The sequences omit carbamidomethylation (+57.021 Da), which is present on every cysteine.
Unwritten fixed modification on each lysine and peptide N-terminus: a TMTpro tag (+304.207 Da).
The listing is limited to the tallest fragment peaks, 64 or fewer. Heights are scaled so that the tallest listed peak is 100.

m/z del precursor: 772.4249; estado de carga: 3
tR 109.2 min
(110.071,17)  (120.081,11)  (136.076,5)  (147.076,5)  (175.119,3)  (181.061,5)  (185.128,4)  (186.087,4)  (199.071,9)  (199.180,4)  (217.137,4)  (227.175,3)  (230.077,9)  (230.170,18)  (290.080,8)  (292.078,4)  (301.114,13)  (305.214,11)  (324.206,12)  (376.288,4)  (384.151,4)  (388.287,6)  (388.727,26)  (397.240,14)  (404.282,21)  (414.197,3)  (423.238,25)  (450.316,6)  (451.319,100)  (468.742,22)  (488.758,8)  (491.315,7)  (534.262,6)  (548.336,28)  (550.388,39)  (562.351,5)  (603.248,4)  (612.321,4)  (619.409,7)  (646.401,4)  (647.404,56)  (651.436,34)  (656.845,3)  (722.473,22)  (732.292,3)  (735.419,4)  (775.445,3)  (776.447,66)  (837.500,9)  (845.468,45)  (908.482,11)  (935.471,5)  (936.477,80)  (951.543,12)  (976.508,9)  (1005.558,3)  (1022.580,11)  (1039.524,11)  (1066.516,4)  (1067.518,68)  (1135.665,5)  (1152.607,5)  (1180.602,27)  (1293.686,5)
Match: VSGVECMIIANDATVK
Conf.: high
Modifications: only the fixed ones
Elemental formula: C87[13C]14H173N21[15N]4O31S2
Precursor mass error: +0.3 ppm
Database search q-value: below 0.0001
Protein: Methylcrotonoyl-CoA carboxylase beta chain, mitochondrial (MCCC2, Q9HCC0)
Location: 126-141
Ion assignments: internal IA 185.128, internal AN 186.087, internal II-CO 199.180, internal II 227.175, internal ND 230.077, internal EC 290.080, internal CM 292.078, internal AND 301.114, cleaved tag 305.214, a1 376.288, b1 404.282, internal IAND 414.197, y1 451.319, b2 491.315, b3 548.336, y2 550.388, a4 619.409, b4 647.404, y3 651.436, y4 722.473, b5 776.447, y5 837.500, a6 908.482, b6 936.477, y6 951.543, y7-NH3 1005.558, y7 1022.580, a7 1039.524, b7 1067.518, y8 1135.665, a8 1152.607, b8 1180.602, b9 1293.686

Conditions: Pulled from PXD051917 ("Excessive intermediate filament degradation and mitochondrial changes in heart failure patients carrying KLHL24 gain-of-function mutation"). The material is from Homo sapiens. Protein digestion was performed with trypsin. Fragmentation by HCD; spectra measured on Orbitrap Exploris 480.